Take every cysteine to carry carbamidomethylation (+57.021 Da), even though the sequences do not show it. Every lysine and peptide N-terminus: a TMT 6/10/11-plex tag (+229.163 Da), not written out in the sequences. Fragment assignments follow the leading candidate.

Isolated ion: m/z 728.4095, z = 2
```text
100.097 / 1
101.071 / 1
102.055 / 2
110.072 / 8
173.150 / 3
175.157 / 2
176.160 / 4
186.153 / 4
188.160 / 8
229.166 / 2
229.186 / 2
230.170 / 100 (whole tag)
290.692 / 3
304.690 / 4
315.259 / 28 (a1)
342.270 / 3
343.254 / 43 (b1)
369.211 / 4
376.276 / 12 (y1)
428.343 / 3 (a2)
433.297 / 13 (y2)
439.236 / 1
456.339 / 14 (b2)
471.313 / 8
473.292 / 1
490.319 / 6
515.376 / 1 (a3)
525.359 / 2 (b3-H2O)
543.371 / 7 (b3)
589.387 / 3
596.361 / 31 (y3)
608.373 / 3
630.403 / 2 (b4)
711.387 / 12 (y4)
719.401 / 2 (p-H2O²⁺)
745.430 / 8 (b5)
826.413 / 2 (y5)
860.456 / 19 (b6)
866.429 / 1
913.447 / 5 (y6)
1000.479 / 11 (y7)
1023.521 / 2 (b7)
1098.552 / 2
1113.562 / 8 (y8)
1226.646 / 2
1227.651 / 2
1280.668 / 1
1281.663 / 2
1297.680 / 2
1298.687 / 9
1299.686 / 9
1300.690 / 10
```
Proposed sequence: ILSSDDYGK (prob. 0.99)
Molecular formula: C59[13C]8H108N12[15N]2O21 | Precursor mass error: +1.5 ppm | Explained intensity: 74% | Backbone bonds with an ion: 8 of 8 | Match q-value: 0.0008 | Taxon: Mus musculus

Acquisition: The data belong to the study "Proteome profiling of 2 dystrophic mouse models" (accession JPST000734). The sample was prepared from Mus musculus. Conditions of this sample: strain: C57BL/6 background; material: tibialis anterior muscle; health: mixed: healthy and Duchenne muscular dystrophy models; multiplexed genotypes: wild type, mdx, mdx52 (3 mice each); fraction: IEF fraction 28. The peptides result from digestion with trypsin. The instrument was Q Exactive, and the fragmentation method was HCD.